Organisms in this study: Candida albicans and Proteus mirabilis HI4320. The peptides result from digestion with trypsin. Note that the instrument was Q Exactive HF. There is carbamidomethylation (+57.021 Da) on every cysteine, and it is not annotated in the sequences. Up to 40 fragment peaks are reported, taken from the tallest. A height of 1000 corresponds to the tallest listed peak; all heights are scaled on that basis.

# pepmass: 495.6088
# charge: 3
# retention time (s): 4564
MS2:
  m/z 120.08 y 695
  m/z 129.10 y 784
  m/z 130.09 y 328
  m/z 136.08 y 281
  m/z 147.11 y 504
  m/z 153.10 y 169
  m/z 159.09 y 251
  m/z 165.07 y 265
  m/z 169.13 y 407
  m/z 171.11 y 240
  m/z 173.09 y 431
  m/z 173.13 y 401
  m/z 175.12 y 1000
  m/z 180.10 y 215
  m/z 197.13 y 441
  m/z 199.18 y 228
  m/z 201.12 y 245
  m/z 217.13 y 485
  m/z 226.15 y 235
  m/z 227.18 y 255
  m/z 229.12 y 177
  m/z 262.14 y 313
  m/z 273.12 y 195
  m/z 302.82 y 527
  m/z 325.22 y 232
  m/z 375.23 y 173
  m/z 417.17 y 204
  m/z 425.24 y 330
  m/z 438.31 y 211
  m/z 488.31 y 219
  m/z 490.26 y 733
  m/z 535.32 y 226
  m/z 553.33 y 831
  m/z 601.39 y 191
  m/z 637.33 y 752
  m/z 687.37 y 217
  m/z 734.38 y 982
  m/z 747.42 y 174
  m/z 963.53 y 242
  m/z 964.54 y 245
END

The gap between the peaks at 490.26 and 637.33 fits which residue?
The spacing comes out at 147.07. That corresponds to phenylalanine (F), residue mass 147.07.

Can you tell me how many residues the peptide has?
It contains 13 residues.

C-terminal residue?
That is arginine (R).

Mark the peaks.
- y1, 175.12
- y4, 490.26
- y5, 637.33
- y6, 734.38
- b2, 226.15
- b3, 325.22
- b4, 438.31
- b5, 553.33
- y2-17, 273.12
- b5-18, 535.32
- internal PV-28, 169.13
- internal SL-28, 173.13
- internal PV, 197.13
- internal SL, 201.12
- internal ID, 229.12
- internal PVID, 425.24
- F immonium, 120.08

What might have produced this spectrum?
KPVIDPTPFSLDR 99%

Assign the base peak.
m/z 175.12 is labelled y1, which refers to the last residue (R), charge 1+.